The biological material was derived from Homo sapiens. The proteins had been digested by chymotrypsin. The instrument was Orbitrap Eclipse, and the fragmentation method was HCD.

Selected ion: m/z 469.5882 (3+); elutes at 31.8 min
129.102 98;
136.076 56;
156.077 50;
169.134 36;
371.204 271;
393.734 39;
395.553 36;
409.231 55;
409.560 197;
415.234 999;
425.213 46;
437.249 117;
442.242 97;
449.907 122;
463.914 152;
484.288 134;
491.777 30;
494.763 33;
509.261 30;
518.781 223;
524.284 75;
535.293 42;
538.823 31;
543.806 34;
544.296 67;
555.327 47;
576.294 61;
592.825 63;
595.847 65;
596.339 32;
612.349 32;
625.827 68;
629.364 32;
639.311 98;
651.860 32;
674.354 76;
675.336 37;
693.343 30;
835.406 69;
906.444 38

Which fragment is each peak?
{"136.076": "imm(Y)", "371.204": "b3", "425.213": "y3", "442.242": "b8(2+)", "463.914": "p-NH3(3+)", "484.288": "b4", "491.777": "b9(2+)", "518.781": "y9(2+)", "524.284": "y4", "535.293": "b10(2+)", "555.327": "b5", "576.294": "y10(2+)", "612.349": "b6", "625.827": "y11(2+)", "639.311": "y5", "835.406": "y7-NH3", "906.444": "y8-NH3"}

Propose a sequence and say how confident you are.
RVDIAGRDVSRY
How sure: secure, 99%
Next best: n/a

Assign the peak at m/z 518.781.
Peak at m/z 518.781, assigned y9(2+): the last 9 residues (IAGRDVSRY), charge 2+.

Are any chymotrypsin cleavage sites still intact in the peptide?
No missed cleavages.